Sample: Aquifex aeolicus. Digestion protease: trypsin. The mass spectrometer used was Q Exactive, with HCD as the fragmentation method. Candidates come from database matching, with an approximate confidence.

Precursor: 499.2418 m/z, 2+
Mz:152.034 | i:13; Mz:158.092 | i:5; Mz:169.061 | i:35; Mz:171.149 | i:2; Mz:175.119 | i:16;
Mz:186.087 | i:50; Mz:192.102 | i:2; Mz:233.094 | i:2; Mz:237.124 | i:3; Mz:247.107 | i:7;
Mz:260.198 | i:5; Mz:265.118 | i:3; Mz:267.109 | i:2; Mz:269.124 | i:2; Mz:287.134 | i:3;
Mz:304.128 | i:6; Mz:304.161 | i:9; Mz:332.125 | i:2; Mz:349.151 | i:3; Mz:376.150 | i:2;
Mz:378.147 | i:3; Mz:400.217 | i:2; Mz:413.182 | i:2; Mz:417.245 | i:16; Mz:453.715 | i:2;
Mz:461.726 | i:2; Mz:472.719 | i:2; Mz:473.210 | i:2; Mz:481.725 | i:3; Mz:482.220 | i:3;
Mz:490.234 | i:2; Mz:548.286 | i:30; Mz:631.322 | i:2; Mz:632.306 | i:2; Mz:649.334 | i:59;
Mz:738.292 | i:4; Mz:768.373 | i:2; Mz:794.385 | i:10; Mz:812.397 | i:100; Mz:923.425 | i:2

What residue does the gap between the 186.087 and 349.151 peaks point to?
A difference of 163.064 is observed; it matches tyrosine (Y), residue mass 163.063.

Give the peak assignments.
175.12 y1 +R, 304.16 y2 +E, 417.25 y3 +I, 548.29 y4 +M, 649.33 y5 +T, 812.40 y6 +Y, 186.09 b2 +GQ, 349.15 b3 +Y, 287.13 y2-NH3, 400.22 y3-NH3, 631.32 y5-H2O, 632.31 y5-NH3, 794.39 y6-H2O, 923.43 y7-NH3, 461.73 y7-H2O++, 169.06 b2-NH3, 332.13 b3-NH3, 158.09 a2, 490.23 p-H2O++, 233.09 int(TM), 237.12 int(YT-CO), 247.11 int(YT-H2O), 265.12 int(YT)

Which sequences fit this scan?
  GQYTMIER [0.99]

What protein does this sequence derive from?
Small ribosomal subunit protein uS7B (rpsG2, O66944), residues 116 to 123.